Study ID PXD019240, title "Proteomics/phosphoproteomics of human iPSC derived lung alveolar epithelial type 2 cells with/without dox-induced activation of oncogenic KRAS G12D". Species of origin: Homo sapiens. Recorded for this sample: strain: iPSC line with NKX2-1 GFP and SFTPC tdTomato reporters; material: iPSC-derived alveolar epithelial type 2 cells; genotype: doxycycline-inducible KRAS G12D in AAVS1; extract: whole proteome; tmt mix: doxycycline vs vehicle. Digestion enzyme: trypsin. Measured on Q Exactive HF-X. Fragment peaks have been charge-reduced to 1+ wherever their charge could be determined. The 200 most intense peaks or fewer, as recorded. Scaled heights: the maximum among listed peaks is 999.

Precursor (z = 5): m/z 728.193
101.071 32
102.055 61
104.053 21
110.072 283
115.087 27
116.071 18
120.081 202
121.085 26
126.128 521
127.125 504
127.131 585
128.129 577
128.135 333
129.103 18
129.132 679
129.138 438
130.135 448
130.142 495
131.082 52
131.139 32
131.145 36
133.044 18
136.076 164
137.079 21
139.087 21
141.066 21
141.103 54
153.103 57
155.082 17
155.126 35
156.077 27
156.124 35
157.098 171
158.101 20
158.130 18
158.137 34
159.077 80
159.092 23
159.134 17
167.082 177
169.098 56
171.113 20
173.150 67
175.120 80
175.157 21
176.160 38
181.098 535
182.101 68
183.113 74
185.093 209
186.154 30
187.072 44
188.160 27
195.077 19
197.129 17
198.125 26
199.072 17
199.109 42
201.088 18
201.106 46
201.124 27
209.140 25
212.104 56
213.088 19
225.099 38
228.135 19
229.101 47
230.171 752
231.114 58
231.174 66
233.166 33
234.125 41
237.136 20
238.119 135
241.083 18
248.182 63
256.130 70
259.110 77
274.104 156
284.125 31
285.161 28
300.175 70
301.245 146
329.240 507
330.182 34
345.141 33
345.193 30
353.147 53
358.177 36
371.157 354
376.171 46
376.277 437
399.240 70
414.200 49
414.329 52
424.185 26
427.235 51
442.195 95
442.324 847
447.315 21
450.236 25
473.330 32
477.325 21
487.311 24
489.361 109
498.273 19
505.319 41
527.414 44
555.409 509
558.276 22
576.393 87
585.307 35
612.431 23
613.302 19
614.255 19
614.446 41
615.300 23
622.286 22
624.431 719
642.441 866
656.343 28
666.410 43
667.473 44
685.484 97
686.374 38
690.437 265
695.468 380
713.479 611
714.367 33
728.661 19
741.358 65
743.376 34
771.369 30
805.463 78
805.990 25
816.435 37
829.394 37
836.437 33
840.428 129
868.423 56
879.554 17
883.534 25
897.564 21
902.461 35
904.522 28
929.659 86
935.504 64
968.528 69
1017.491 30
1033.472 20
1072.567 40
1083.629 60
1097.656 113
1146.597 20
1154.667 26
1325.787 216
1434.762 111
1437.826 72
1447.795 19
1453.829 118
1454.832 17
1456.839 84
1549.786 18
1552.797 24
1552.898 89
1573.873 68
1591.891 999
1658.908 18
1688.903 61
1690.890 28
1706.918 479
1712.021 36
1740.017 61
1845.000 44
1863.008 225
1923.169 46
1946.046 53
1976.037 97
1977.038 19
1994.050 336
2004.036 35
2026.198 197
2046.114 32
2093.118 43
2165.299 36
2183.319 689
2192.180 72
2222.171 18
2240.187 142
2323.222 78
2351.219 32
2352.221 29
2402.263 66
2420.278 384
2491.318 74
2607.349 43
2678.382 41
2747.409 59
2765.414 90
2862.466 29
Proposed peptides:
#1 (+229.16)-VIISAPSADAPMFVM(+15.99)GVNHEK(+229.16)YDNSLK(+229.16) (possible)
#2 (+229.16)-VIISAPSADAPM(+15.99)FVMGVNHEK(+229.16)YDNSLK(+229.16) (possible)
Same sequence; the site is what is uncertain.
Protein's organism: Homo sapiens
Measured neutral mass: 3635.929 Da
What each peak is under the best match:
imm. E 102.055
imm. M 104.053
imm. H 110.072
imm. F 120.081
imm. F M+1 121.085
tag reporter 126.128
tag reporter 127.125
tag reporter 127.131
tag reporter 128.129
tag reporter 128.135
int. GV-CO 129.103
tag reporter 129.132
tag reporter 129.138
tag reporter 130.135
tag reporter 130.142
int. SA-CO 131.082
tag reporter 131.139
tag reporter 131.145
imm. Y 136.076
imm. Y M+1 137.079
int. SA-H2O 141.066
int. AP-CO 141.103
int. GV 157.098
int. GV M+1 158.101
int. SA 159.077
int. PS-H2O 167.082
int. AP 169.098
int. IS-H2O 183.113
int. PS 185.093
int. AD 187.072
int. PM-CO 201.106
int. IS 201.124
int. PM 229.101
cleaved tag 230.171
cleaved tag M+1 231.174
int. SAP-H2O 238.119
int. SAP 256.130
int. SAD 274.104
int. DAP 284.125
a1 301.245
b1 329.240
int. SADA 345.141
int. PSAD 371.157
int. PMF 376.171
y1 376.277
a2 414.329
int. PSADA 442.195
b2 442.324
int. EK(+229.16) 487.311
y2 489.361
a3 527.414
b3 555.409
y3 576.393
a4 614.446
b4-H2O 624.431
b4 642.441
a5 685.484
y4 690.437
b5-H2O 695.468
b5 713.479
y5 805.463
b7-H2O 879.554
b7 897.564
y6 968.528
b9 1083.629
b10 1154.667
y7 1325.787
y9-H2O 1573.873
y9 1591.891
y10-NH3 1688.903
y12-NH3 1845.000